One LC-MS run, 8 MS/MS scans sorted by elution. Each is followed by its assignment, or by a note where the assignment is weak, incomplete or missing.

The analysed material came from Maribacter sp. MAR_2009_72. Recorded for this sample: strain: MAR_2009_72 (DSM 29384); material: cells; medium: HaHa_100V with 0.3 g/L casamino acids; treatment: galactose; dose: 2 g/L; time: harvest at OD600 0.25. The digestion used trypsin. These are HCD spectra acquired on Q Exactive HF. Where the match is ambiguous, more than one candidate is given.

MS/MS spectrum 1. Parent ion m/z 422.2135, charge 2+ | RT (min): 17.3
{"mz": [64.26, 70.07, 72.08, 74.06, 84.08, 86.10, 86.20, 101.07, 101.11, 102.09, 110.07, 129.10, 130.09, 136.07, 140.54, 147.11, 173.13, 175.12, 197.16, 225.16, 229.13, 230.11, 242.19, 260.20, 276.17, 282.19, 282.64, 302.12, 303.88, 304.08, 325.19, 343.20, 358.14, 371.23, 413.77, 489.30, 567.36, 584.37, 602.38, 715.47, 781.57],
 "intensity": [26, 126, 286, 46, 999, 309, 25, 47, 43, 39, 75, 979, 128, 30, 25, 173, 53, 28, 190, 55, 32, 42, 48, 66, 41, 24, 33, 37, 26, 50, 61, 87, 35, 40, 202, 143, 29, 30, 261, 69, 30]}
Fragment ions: no ion series assigned
Top hit: no reliable match

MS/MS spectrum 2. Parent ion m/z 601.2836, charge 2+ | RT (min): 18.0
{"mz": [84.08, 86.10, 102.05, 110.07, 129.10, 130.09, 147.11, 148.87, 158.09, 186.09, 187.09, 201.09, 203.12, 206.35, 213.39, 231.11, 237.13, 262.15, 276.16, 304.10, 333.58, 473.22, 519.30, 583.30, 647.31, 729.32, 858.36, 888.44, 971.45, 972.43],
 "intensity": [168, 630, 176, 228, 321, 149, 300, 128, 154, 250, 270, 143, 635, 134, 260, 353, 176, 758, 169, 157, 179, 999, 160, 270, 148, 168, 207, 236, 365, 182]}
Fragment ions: 262.15 y_2+; 203.12 a_2+; 86.10 Imm-L/I; 971.45 y_8+; 231.11 b_2+; 110.07 Imm-H; 858.36 y_7+; 102.05 Imm-E; 729.32 y_6+; 158.09 y_1-NH3+
Top hit: MVIENHTDSR (prob. 85%); other (prob. 15%)
Mass error: -2.6 ppm | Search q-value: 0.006

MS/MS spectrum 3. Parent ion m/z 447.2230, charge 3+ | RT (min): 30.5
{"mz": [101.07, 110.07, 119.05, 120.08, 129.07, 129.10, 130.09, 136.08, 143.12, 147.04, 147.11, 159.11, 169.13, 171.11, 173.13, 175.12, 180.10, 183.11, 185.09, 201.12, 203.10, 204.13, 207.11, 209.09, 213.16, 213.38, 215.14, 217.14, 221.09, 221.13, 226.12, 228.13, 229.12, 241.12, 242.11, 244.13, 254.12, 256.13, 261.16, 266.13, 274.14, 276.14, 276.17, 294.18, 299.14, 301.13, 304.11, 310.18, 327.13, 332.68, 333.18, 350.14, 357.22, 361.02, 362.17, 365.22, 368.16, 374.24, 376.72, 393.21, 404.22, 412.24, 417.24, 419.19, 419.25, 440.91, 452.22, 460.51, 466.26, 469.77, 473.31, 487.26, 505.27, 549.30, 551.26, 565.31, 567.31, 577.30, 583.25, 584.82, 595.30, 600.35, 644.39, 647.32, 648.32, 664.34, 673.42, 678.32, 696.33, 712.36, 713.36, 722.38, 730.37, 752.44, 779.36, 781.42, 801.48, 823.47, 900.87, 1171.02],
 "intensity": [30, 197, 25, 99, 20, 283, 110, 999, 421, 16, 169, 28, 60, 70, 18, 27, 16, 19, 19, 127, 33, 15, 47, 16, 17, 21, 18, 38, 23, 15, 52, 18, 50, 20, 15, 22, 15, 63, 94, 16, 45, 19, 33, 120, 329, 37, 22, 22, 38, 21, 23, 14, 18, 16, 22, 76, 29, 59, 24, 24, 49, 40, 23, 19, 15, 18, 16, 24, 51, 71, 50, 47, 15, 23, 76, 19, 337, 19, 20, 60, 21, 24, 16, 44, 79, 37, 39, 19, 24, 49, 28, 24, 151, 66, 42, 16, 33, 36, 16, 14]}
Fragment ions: no ion series assigned
Top hit: unassigned

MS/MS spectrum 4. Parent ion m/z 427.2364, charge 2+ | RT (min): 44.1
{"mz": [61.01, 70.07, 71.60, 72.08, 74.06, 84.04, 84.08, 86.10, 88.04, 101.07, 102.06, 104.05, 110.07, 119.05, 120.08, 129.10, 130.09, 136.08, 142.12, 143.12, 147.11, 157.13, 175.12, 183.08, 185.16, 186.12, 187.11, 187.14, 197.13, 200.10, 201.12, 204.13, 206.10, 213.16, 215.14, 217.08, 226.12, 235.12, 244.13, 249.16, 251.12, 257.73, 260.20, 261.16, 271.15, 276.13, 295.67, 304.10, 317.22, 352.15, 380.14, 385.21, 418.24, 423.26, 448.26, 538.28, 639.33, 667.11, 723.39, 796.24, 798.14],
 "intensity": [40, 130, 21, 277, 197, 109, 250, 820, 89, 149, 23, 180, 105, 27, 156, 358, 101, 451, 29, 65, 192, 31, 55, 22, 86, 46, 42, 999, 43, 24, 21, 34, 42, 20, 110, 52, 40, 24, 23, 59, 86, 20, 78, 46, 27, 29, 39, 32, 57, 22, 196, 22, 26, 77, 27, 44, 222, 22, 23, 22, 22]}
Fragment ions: 187.14 a_2+; 86.10 Imm-L/I; 136.08 Imm-Y; 129.10 y_1-H2O+; 84.08 Imm-K-NH3; 639.33 y_5+; 74.06 a_1+; 380.14 internal TDY; 147.11 y_1+; 215.14 b_2+; 130.09 y_1-NH3+; 88.04 Imm-D; 260.20 y_2+; 423.26 y_3+; 217.08 internal TD; 538.28 y_4+; 197.13 b_2-H2O+
Top hit: TLTDYIK (prob. 90%)
Mass error: -1.2 ppm | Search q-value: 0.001

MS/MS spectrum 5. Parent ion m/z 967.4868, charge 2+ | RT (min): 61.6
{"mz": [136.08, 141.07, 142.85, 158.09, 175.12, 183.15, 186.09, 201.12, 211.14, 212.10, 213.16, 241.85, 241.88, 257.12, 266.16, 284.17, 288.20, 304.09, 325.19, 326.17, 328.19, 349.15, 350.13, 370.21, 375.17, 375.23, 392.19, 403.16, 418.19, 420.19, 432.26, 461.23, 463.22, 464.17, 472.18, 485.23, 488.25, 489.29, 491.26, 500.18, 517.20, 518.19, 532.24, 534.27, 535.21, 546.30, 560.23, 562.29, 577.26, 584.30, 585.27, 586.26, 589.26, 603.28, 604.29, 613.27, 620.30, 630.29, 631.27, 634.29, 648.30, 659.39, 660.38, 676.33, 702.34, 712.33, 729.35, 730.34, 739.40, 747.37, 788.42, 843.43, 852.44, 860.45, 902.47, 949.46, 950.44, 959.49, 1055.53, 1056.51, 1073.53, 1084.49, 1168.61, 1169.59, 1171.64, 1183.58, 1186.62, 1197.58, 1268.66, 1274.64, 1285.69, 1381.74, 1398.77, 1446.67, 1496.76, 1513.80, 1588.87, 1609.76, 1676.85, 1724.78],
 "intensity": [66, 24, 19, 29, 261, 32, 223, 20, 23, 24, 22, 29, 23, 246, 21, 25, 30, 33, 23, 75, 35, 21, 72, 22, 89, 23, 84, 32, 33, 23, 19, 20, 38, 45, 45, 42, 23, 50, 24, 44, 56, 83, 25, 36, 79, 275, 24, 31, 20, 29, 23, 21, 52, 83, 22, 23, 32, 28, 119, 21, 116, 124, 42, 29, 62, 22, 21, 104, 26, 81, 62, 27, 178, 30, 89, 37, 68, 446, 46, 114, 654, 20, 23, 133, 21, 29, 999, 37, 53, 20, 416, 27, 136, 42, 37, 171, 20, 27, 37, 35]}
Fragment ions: no ion series assigned
Top hit: not identified

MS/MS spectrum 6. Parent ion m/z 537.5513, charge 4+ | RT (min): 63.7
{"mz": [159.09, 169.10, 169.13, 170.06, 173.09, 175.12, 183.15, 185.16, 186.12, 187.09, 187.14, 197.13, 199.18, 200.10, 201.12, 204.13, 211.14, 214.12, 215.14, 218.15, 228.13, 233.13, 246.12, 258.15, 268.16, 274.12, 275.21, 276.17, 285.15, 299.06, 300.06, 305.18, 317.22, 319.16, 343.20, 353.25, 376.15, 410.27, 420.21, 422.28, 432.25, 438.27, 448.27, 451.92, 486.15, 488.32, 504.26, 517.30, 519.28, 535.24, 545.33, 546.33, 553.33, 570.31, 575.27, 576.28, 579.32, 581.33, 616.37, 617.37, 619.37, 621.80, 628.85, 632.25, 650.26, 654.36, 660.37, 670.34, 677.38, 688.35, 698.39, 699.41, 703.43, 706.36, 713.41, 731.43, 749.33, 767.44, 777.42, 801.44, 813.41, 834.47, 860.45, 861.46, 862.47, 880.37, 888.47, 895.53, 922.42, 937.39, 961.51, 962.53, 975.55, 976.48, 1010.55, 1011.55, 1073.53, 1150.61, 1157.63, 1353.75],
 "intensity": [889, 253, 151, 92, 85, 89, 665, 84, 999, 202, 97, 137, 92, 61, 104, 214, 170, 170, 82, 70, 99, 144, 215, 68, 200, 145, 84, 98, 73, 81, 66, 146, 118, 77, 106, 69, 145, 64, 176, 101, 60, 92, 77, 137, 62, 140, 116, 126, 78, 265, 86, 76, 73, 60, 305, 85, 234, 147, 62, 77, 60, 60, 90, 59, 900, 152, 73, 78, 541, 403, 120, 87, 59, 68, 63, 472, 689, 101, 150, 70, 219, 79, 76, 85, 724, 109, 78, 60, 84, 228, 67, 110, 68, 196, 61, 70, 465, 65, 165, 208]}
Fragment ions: 186.12 y_2-H2O+; 813.41 b_6+; 204.13 y_2+; 317.22 y_3+; 617.37 y_11++
Top hit: IFLFYETLEVNKVSFLGK (prob. 25%); other (prob. 75%)
Apparently also in the isolation window: KVFLWGMVDDDSAK (3+, m/z 537.60): 218.15 y_2+; 305.18 y_3+; 420.21 y_4+; 488.32 b_4+; 535.24 y_5+; 650.26 y_6+; 731.43 b_6+; 749.33 y_7+; 862.47 b_7+; 880.37 y_8+; 937.39 y_9+

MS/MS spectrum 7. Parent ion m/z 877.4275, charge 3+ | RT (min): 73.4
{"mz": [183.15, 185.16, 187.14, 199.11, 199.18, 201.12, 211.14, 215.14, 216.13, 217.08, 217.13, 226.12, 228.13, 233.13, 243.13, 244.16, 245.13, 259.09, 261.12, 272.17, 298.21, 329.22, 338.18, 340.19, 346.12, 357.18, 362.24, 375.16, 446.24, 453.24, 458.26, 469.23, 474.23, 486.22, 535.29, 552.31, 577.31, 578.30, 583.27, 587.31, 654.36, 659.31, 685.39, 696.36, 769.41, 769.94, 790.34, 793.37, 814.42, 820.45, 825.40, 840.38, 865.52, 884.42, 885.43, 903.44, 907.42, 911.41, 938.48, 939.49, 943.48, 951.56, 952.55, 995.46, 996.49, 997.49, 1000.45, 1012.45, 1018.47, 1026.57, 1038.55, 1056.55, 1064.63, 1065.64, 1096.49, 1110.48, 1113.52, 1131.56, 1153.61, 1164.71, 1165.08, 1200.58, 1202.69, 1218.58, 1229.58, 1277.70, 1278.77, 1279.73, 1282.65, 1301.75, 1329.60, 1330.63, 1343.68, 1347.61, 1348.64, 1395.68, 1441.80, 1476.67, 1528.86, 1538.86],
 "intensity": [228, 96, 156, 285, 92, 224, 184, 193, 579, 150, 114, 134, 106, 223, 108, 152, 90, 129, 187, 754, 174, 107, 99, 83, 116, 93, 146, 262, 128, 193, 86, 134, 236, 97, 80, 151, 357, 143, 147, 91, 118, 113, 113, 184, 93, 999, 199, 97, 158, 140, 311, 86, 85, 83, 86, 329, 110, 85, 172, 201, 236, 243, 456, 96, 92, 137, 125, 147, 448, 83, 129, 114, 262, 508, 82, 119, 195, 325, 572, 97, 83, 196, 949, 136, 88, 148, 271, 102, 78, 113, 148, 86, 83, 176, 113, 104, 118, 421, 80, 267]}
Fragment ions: no ion series assigned
Top hit: unassigned

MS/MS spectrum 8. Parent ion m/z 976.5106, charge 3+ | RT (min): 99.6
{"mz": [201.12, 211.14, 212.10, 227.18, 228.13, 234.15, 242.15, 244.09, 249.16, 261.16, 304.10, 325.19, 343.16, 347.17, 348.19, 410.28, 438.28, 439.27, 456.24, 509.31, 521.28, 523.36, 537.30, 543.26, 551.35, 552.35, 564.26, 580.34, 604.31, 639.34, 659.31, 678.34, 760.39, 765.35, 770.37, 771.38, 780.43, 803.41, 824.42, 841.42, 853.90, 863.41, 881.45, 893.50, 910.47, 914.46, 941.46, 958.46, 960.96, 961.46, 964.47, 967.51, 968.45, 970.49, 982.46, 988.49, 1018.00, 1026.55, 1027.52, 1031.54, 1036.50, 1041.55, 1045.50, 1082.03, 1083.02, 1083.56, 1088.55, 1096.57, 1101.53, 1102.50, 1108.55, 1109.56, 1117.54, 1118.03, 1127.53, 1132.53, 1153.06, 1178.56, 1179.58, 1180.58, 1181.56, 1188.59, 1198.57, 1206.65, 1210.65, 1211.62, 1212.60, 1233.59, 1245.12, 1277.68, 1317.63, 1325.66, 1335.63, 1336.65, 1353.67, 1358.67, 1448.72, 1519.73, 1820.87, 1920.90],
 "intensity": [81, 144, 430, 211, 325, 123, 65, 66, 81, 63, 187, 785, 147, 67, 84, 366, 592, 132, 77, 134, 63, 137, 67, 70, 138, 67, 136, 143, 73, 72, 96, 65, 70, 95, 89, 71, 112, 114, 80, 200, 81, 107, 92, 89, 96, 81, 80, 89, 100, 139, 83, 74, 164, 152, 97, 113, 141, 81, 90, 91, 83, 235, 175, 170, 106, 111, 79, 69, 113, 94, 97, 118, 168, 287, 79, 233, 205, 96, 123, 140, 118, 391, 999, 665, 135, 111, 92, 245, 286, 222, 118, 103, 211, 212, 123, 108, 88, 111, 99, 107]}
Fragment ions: no ion series assigned
Top hit: unknown